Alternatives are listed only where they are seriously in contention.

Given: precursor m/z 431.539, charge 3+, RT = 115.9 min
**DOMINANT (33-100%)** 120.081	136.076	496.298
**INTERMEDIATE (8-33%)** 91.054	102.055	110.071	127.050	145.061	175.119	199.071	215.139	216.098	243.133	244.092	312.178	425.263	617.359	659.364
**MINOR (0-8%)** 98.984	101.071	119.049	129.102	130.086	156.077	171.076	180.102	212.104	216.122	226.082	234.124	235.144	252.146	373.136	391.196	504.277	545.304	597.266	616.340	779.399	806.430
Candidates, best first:
  (cam)-DAENFYAIHR (confidence 0.55)
  D(cam)AENFYAIHR (confidence 0.15)
  none of these (confidence 0.30)
Localization is not certain.
Peak annotations for the first candidate: 136.076 -> Imm-Y; 496.298 -> y_4+; 120.081 -> Imm-F; 216.098 -> a_2+; 175.119 -> y_1+; 110.071 -> Imm-H; 659.364 -> y_5+; 244.092 -> b_2+; 145.061 -> a_1+; 312.178 -> y_2+; 425.263 -> y_3+; 102.055 -> Imm-E; 806.430 -> y_6+; 226.082 -> b_2-H2O+; 373.136 -> b_3+

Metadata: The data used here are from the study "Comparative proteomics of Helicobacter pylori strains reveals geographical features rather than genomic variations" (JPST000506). Sample conditions: organism: Helicobacter pylori. The sample was digested using trypsin.